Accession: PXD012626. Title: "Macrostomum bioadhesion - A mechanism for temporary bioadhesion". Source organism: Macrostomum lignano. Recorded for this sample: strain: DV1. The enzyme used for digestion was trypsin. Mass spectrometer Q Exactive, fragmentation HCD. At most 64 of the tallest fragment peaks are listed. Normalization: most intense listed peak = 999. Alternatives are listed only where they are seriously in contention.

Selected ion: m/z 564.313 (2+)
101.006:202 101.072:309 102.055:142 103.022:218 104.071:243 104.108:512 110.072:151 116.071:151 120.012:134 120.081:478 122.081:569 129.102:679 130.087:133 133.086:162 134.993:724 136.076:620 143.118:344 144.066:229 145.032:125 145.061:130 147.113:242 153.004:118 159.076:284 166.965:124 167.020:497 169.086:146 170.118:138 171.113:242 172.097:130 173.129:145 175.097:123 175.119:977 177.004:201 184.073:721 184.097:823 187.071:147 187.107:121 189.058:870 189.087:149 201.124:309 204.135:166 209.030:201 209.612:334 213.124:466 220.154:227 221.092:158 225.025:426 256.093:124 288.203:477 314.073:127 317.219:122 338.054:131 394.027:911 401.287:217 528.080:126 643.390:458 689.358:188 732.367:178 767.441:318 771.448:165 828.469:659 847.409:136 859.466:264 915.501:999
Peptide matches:
1. (+42.01)-AVSGQNQLLR (99%)
Mods: acetylation on the N-terminus | Calculated mass: 1126.6095 Da | Share of listed intensity explained: 23% | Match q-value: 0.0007 | Neutral mass: 1126.611 Da | Residues the ladder does not order: A1-V2, N6-Q7
Fragment matches:
* 101.072 = Q immonium
* 175.119 = y1
* 213.124 = b2
* 288.203 = y2
* 401.287 = y3
* 643.390 = y5
* 771.448 = y6
* 828.469 = y7
* 915.501 = y8